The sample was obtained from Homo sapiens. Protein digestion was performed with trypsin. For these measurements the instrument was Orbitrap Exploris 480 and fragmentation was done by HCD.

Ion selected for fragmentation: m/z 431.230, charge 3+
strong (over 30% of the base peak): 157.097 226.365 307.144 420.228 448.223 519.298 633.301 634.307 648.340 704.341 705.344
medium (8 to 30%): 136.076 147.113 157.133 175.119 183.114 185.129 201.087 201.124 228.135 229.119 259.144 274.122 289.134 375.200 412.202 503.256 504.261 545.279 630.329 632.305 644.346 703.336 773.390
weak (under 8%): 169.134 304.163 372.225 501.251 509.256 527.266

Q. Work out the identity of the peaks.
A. y1 +K 147.113, y2 +C[+57.0215] 307.144, y3 +L 420.228, y4 +V 519.298, y5 +E 648.340, b4 448.223, b5 +P 545.279, b6 +V 644.346, b7 +E 773.390, y2-H2O 289.134, y5-H2O 630.329, b5-H2O 527.266

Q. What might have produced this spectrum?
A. KMSTPVEVLC[+57.0215]K
Confidence in the match: 99%

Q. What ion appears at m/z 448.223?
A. You are looking at b4 at m/z 448.223, which corresponds to the first 4 residues (KMST), charge 1+.

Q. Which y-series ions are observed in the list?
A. y1, y2, y3, y4 and y5.